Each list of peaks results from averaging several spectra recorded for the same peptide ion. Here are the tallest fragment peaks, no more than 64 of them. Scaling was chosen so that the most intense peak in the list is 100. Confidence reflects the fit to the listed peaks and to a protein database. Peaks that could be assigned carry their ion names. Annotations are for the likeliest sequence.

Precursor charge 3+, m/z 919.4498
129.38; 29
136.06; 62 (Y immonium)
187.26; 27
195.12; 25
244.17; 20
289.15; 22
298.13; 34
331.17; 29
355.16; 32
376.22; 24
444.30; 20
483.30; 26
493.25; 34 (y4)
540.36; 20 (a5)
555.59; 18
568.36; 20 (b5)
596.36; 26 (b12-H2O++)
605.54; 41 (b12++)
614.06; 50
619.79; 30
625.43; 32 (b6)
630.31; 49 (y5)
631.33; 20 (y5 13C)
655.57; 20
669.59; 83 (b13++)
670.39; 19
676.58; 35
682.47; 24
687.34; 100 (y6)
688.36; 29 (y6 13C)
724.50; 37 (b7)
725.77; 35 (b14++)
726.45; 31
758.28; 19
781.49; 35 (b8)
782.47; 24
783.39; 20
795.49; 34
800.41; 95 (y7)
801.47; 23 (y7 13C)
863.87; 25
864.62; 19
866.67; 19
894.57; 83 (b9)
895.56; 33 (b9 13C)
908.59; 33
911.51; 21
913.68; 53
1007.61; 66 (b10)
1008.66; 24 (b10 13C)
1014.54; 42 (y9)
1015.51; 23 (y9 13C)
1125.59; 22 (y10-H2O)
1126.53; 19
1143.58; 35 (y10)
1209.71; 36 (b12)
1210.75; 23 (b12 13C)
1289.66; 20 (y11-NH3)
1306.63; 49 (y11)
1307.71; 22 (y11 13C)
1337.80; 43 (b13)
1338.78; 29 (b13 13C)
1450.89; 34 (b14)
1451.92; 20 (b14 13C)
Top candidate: VPYAHGVGIISDQLYETILGHC(cam)QGE [secure, 99%]
Calculated mass: 2755.3276 Da
Matched intensity: 63%

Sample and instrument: The biological source of the sample is Zea mays. Dissociation method: HCD. Fragments were measured at unit resolution, so match them within 0.5 m/z.